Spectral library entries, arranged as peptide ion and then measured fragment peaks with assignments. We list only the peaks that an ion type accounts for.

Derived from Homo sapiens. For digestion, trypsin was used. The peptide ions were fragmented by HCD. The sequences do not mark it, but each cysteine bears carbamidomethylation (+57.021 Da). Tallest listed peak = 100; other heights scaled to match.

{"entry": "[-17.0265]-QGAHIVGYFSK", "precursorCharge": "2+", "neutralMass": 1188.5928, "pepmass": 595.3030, "MZ": [84.045,84.081,86.097,101.071,110.071,120.081,129.102,130.086,136.075,147.112,185.164,213.159,216.133,234.143,349.160,377.155,381.213,462.244,475.757,490.240,589.308,601.294,646.329,700.362,781.395,809.391,813.447,950.507], "relInt": [9,44,100,10,36,55,50,24,37,41,20,22,12,34,30,59,11,27,8,33,21,18,22,26,9,22,13,15], "label": ["a1","imm. K-NH3","imm. L/I","imm. Q","imm. H","imm. F","y1-H2O","y1-NH3","imm. Y","y1","internal IV-CO","internal IV","y2-H2O","y2","a4","b4","y3","a5","y8 2+","b5","b6","y5","b7","y6","a8","b8","y7","y8"]}
Conf.: very high, 99%

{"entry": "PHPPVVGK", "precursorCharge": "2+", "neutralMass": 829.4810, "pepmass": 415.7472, "MZ": [110.072,129.103,130.087,147.113,186.125,197.129,204.135,207.125,235.120,294.182,298.693,303.204,367.221,393.250,499.326,596.378], "relInt": [16,40,13,9,9,10,20,18,85,15,15,16,11,14,18,100], "label": ["imm. H","y1-H2O","y1-NH3","y1","y2-H2O","internal PV","y2","a2","b2","internal PPV","y6 2+","y3","y7 2+","internal PPVV","y5","y6"]}
Conf.: very high, 99%

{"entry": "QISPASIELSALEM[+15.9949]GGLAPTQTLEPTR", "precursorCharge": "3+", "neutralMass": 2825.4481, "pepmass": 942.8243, "MZ": [205.064,214.154,242.150,262.085,311.171,329.182,373.219,480.243,498.257,502.261,521.778,557.301,615.346,679.379,697.389,698.378,716.395,826.431,844.452,939.510,1024.534,1026.537,1042.552,1079.571,1097.572,1113.586,1226.669,1283.706,1340.711], "relInt": [3,8,4,3,3,3,36,4,3,11,12,4,6,2,9,3,12,8,3,3,2,2,100,7,3,41,4,4,13], "label": ["internal M[+15.9949]G","a2","b2","internal M[+15.9949]GG","b3-H2O","b3","y3","b5-NH3","internal PASIE","y4","y9 2+","y10 2+","y5","b7-H2O","b7","y6-H2O","y6","b8","y7","b9","y9-H2O","b10","y9","b11-H2O","b11","y10","y11","y12","y13"]}
Conf.: very high, 99%

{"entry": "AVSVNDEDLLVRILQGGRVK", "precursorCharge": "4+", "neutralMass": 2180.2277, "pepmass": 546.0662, "MZ": [143.118,159.113,171.114,187.109,230.077,258.146,513.834,516.329,563.364,619.908,644.384,676.449,725.458,733.962,789.976,798.479,856.003,904.512,913.021], "relInt": [56,65,21,17,7,7,12,14,43,48,5,40,6,49,5,37,26,17,100], "label": ["a2","internal VS-CO","b2","internal VS","internal ND","b3","y9 2+","y5","y10 2+","y11 2+","y6","y12 2+","y13-NH3 2+","y13 2+","y14-NH3 2+","y14 2+","y15 2+","y16-NH3 2+","y16 2+"]}
Conf.: very high, 99%

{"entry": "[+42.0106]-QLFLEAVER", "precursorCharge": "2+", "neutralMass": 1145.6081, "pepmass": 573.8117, "MZ": [120.081,143.081,171.076,175.119,233.165,243.133,256.165,261.159,266.151,284.160,287.135,300.156,304.162,314.171,390.200,403.230,431.228,474.268,585.298,603.309,716.392,863.461,976.550], "relInt": [18,20,100,18,28,2,2,13,1,47,3,1,6,2,1,12,11,29,5,40,60,32,18], "label": ["imm. F","a1","b1","y1","internal LF-CO","internal LE","a2","internal LF","b2-H2O","b2","y2-NH3","internal EAV","y2","internal LEA","internal FLE","y3","b3","y4","y5-H2O","y5","y6","y7","y8"]}
Conf.: very high, 99%